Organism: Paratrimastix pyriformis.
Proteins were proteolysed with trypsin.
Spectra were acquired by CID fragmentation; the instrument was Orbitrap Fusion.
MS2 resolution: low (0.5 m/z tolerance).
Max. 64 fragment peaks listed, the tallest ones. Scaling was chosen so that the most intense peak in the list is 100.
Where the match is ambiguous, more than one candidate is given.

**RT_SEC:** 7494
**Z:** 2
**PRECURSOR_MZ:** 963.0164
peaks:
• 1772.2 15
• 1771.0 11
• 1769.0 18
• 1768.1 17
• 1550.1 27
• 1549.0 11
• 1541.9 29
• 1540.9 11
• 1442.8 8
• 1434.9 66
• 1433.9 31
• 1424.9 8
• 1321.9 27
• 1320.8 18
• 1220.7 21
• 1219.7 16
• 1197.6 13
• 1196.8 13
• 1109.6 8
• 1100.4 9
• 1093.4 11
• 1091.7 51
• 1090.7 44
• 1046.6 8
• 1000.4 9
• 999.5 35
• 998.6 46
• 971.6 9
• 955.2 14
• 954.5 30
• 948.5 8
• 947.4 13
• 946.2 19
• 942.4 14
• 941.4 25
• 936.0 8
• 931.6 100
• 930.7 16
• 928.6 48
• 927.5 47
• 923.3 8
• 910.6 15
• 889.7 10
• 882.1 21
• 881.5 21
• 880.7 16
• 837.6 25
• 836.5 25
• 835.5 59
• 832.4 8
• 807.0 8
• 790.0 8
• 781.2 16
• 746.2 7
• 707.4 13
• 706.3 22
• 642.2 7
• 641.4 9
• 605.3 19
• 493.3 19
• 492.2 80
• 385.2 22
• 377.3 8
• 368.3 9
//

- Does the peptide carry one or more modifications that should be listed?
  Yes, it is modified: a TMT 6/10/11-plex tag on the N-terminus.

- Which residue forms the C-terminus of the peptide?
  Residue: arginine (R).

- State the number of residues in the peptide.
  The peptide is 15 residues long.

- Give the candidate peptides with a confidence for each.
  {"[TMT6plex]-FDLTEYPTSSAVPLR": 0.99}

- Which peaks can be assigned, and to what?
  368.3 y(3)-NH3, 377.3 b(1), 385.2 y(3), 492.2 b(2), 493.3 b(2) M+1, 605.3 b(3), 706.3 b(4), 835.5 b(5), 836.5 b(5) M+1, 910.6 y(9)-NH3, 927.5 y(9), 954.5 precursor-H2O^2+, 998.6 b(6), 999.5 b(6) M+1, 1090.7 y(10), 1196.8 b(8), 1219.7 y(11), 1320.8 y(12), 1433.9 y(13), 1540.9 b(12), 1549.0 y(14)